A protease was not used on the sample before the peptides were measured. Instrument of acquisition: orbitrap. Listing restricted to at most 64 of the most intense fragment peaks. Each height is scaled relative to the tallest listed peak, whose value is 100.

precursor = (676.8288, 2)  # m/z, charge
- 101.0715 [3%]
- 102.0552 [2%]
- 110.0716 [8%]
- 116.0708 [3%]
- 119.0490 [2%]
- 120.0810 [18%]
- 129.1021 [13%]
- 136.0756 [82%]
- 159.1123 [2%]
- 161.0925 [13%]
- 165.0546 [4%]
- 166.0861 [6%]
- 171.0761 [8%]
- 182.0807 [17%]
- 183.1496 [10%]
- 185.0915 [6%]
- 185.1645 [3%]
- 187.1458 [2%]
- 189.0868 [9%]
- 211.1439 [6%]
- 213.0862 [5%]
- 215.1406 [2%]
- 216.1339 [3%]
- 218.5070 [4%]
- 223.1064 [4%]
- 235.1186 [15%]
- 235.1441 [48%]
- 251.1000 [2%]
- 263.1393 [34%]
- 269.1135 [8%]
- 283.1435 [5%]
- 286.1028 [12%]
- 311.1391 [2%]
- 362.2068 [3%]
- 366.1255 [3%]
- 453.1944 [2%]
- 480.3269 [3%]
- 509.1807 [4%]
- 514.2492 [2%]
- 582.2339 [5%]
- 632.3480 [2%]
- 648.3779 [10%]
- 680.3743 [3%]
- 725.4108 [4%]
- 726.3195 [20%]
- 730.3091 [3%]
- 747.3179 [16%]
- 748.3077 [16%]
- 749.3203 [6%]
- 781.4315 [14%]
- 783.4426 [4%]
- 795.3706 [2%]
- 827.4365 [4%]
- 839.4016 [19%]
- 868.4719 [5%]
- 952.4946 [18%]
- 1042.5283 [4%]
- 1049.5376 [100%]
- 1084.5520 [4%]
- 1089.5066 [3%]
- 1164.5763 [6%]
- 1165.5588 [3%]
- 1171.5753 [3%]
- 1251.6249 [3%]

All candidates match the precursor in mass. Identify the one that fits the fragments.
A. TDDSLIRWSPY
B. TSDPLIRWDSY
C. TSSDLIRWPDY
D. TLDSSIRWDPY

Best fit: B

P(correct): 0.99
Explained peaks: immonium Y = 136.0756, a2 = 161.0925, b2-H2O = 171.0761, y1 = 182.0807, internal PL-CO = 183.1496, internal DP-CO = 185.0915, b2 = 189.0868, internal PL = 211.1439, internal DP = 213.0862, y2-H2O = 251.1000, y2 = 269.1135, b3-H2O = 286.1028, y3-H2O = 366.1255, internal PLIR = 480.3269, b5 = 514.2492, y5 = 726.3195, internal PLIRWD = 781.4315, b7 = 783.4426, y6 = 839.4016, y7 = 952.4946, y8 = 1049.5376, b9 = 1084.5520, y9 = 1164.5763, b10 = 1171.5753, y10 = 1251.6249